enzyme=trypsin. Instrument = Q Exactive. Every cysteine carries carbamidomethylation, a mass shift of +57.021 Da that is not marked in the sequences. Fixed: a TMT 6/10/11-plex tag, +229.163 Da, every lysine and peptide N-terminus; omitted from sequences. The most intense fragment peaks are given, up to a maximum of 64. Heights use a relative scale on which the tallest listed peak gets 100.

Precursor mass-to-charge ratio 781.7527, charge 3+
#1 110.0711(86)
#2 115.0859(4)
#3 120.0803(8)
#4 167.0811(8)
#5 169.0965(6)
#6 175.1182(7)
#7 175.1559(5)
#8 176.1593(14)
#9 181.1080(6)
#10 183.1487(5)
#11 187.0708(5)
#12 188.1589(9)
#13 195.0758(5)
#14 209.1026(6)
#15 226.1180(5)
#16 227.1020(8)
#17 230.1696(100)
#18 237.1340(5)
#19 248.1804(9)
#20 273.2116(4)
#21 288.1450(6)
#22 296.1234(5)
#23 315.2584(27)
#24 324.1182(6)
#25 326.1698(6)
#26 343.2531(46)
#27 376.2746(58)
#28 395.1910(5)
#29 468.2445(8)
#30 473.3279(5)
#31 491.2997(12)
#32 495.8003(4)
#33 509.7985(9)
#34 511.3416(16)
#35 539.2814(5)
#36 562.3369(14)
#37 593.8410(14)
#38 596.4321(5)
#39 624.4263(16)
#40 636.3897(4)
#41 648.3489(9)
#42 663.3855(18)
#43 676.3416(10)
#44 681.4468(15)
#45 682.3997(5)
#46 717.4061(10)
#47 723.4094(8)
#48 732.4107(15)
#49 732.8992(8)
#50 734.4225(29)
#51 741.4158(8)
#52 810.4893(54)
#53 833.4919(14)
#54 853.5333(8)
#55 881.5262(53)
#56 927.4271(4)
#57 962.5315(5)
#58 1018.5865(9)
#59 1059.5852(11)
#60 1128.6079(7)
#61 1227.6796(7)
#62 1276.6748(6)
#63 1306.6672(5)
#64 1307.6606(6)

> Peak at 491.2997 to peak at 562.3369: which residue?
Difference 71.0372, in line with alanine (A) (residue mass 71.0371).

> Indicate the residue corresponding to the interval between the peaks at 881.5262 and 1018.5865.
The gap comes to 137.0603. The residue that fits is histidine (H), residue mass 137.0589.

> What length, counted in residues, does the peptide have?
The peptide has 18 residues.

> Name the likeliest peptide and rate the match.
LPALGEAHVS(+79.97)PEVATADK
How sure: 99%

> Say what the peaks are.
{"110.0711": "H immonium", "169.0965": "int PA", "181.1080": "int AH-CO", "187.0708": "int GE", "209.1026": "int AH", "227.1020": "int PE", "230.1696": "intact tag", "237.1340": "int HV", "315.2584": "a1", "326.1698": "int PEV", "343.2531": "b1", "376.2746": "y1", "468.2445": "int PALGE", "491.2997": "y2", "509.7985": "b8++", "511.3416": "b3", "539.2814": "int PALGEA", "562.3369": "y3", "593.8410": "b10-H3PO4++", "596.4321": "a4", "624.4263": "b4", "663.3855": "y4", "681.4468": "b5", "734.4225": "y5", "810.4893": "b6", "833.4919": "y6", "853.5333": "a7", "881.5262": "b7", "962.5315": "y7", "1018.5865": "b8", "1059.5852": "y8", "1128.6079": "y9-H3PO4", "1227.6796": "y10-H3PO4"}

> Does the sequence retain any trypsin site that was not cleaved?
No missed cleavages.

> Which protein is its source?
PHD and RING finger domain-containing protein 1 (PHRF1, Q9P1Y6), residues 1220 to 1237.